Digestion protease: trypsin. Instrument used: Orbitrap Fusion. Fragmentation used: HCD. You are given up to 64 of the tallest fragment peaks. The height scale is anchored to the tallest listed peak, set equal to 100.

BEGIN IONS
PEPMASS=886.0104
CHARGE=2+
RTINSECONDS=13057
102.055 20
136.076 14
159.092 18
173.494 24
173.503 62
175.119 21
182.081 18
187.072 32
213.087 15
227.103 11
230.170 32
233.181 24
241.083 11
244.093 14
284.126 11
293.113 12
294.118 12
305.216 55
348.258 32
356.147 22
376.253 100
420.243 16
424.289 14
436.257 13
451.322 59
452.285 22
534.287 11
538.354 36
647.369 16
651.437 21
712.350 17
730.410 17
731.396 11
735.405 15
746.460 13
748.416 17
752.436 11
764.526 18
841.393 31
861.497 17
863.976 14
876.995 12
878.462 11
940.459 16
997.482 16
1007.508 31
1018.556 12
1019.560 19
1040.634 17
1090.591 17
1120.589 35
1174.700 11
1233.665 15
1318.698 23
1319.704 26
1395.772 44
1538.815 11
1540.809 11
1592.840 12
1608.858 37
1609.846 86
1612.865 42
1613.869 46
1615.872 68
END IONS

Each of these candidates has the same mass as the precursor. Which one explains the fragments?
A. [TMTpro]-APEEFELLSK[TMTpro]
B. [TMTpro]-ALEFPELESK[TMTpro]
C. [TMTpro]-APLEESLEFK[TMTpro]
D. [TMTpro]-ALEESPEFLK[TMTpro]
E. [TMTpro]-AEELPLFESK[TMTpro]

Choice A ([TMTpro]-APEEFELLSK[TMTpro]). b and y ions matched in the spectrum: 12 for A, 5 for B, 3 for C, 3 for D and 5 for E.

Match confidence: 99%
Labelled peaks: 102.055 (E immonium); 305.216 (intact tag); 348.258 (a1); 356.147 (PEE internal); 376.253 (b1); 451.322 (y1); 538.354 (y2); 651.437 (y3); 731.396 (b4); 764.526 (y4); 878.462 (b5); 1007.508 (b6); 1040.634 (y6); 1120.589 (b7); 1233.665 (b8); 1395.772 (y9)